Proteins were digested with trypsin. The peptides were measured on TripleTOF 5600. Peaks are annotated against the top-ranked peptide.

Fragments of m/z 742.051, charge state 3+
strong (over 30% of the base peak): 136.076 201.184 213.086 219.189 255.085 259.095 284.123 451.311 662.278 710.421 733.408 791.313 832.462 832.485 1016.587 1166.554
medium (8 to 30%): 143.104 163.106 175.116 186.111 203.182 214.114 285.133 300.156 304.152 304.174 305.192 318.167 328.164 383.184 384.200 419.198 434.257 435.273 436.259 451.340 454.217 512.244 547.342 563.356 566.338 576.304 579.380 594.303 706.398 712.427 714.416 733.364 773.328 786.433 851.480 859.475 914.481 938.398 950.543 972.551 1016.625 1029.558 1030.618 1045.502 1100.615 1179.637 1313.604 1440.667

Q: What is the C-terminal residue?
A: Residue: lysine (K).

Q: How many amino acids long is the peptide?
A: Peptide length = 14 residues.

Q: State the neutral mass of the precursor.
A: A neutral mass of 2223.131 Da follows from (m/z − 1.00728) × 3.

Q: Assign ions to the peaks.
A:
ion	m/z
y1 +K(+304.21)	451.31
y2 +D	566.34
y4 +GY	786.43
y5 +Q	914.48
y6 +M	1045.50
b1 +(+304.21)-E	434.26
b2 +L	547.34
b4 +EG	733.41
b5 +V	832.46
b7 +IA	1016.59
b8 +Y	1179.64
imm. Y	136.08

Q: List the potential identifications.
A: (+304.21)-ELEGVIAYMQGYDK(+304.21)
Confidence: near certain, 99%

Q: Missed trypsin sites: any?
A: The peptide contains none.

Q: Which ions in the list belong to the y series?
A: y1, y2, y4, y5 and y6.

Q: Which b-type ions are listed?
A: b1, b2, b4, b5, b7 and b8.

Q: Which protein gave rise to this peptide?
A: Patellin-6 (Ahy_A02g006524, A0A445EAN9), residues 162 to 175.